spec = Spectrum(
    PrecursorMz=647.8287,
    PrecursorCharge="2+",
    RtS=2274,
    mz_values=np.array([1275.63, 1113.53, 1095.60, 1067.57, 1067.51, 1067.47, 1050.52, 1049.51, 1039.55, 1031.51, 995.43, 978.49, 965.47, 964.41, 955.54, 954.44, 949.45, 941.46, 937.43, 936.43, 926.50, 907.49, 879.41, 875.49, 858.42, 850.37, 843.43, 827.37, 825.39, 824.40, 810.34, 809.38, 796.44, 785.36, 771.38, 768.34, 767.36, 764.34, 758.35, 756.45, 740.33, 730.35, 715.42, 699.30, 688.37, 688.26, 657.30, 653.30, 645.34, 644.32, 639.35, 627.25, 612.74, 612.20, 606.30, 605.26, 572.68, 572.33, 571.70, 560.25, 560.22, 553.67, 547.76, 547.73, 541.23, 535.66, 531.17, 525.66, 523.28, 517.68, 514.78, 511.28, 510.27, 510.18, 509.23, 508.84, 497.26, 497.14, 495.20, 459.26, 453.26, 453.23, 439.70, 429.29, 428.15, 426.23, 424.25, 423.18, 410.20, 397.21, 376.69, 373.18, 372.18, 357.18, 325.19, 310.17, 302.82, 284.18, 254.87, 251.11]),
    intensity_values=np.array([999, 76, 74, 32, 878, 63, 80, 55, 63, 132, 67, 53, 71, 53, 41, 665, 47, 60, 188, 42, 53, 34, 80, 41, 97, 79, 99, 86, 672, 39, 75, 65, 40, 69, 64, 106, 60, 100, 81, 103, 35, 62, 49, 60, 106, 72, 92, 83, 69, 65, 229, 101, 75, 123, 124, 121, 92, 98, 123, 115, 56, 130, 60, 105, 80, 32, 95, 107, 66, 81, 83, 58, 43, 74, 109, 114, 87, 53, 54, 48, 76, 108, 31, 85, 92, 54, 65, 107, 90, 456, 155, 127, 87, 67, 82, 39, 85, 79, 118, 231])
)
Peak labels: 1067.51 [y9], 825.39 [y7], 954.44 [y8], 397.21 [y3], 639.35 [y5], 937.43 [y8-NH3], 453.23 [b4-NH3], 768.34 [b7-NH3], 1050.52 [y9-NH3], 785.36 [b7], 767.36 [b7-H2O], 1049.51 [y9-H2O], 936.43 [y8-H2O], 310.17 [y2]
Shortlist:
#1 QVLEGEEISYK, 99%
Molecular formula: C57H91N13O21; Calculated mass: 1293.6452 Da; Precursor mass error: -1.9 ppm; Intensity explained: 32%; Cleavages seen: 7 of 10; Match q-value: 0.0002; From protein: Lamin-B2 (LMNB2, F1MJI7); Residues whose order the peaks leave open: Q1-V2, G5-E6, Y10-K11

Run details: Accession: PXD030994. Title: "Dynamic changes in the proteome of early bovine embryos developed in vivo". Species: Bos taurus. Sample conditions: strain: Holstein (donor dams); material: pooled embryos; setting: developed in vivo; time: blastocyst. Proteins were cut into peptides with trypsin. Spectrometer: timsTOF Pro.